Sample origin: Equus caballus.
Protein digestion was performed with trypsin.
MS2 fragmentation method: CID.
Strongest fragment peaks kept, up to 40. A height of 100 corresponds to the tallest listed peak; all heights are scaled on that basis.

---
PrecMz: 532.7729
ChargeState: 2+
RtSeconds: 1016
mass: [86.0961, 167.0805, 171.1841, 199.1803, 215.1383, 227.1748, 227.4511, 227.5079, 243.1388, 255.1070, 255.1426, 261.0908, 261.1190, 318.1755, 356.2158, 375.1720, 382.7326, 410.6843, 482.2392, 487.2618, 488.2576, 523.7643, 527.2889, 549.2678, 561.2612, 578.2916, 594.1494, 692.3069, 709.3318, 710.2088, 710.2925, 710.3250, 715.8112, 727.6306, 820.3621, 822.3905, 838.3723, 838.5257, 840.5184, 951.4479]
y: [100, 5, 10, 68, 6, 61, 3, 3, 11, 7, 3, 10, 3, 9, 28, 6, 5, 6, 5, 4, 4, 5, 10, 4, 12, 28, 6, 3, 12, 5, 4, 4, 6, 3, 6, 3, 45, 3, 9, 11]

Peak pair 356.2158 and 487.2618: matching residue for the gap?
A residue mass of 131.0405, that of methionine (M), matches the observed gap of 131.0460.

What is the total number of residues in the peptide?
The peptide is 9 residues long.

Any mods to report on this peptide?
No, none to report.

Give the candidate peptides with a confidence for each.
1. ILEMPYNGK, 99%

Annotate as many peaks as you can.
86.0961	L/I immonium
199.1803	a2
227.1748	b2
261.0908	int. EM
318.1755	y3
356.2158	b3
410.6843	y7-H2O(2+)
487.2618	b4
523.7643	prec-H2O(2+)
561.2612	y5-NH3
578.2916	y5
692.3069	y6-NH3
709.3318	y6
820.3621	y7-H2O
838.3723	y7
951.4479	y8

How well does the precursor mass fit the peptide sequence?
The calculated value is m/z 532.7759, and the resulting error is -5.6 ppm.

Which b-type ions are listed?
b2, b3 and b4.

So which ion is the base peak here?
m/z 86.0961 represents L/I immonium, namely the immonium ion of leucine or isoleucine.

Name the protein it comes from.
Serpin domain-containing protein (LOC100051301, F6WFZ5), residues 230 to 238.